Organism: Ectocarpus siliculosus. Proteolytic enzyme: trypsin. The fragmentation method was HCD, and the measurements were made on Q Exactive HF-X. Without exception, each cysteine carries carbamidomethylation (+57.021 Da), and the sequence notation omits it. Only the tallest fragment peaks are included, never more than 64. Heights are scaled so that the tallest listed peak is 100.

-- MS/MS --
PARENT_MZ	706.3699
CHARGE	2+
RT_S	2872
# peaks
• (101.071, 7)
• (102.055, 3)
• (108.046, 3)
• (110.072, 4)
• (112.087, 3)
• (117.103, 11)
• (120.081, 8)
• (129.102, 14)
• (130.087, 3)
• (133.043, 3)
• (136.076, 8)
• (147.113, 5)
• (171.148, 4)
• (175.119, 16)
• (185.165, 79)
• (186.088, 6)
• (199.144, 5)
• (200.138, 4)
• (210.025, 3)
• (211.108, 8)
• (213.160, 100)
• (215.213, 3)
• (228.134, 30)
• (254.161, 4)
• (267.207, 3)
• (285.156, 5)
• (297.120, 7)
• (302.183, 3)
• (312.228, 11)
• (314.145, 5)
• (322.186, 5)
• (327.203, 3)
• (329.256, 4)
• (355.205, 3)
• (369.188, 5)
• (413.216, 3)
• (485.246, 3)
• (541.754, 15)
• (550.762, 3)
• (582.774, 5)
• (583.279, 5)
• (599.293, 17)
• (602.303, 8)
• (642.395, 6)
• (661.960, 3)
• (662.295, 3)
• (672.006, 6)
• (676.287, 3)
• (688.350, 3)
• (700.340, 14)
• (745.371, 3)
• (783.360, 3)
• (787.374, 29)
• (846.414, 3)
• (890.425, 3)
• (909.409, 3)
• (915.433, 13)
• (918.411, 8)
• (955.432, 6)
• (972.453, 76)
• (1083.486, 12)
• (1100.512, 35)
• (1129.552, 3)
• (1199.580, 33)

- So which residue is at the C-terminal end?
  R, arginine.

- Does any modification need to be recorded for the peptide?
  The answer is no.

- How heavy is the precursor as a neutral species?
  Neutral mass = 2 × (m/z − 1.00728) = 1410.725 Da.

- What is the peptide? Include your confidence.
  IVVQGQSTGGYFR (confidence 99%)

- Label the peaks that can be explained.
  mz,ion
101.071,imm Q
112.087,imm R-NH3
120.081,imm F
136.076,imm Y
171.148,int. VV-CO
175.119,y1
185.165,a2
186.088,int. QG
199.144,int. VV
200.138,int. VQ-CO
213.160,b2
228.134,int. VQ
285.156,int. VQG
312.228,b3
314.145,int. QGQ
322.186,y2
327.203,int. VVQ
413.216,int. VQGQ
485.246,y3
541.754,y10-H2O++
550.762,y10++
599.293,y5
700.340,y6
787.374,y7
915.433,y8
955.432,y9-NH3
972.453,y9
1083.486,y10-NH3
1100.512,y10
1199.580,y11

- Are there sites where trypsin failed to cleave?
  Zero.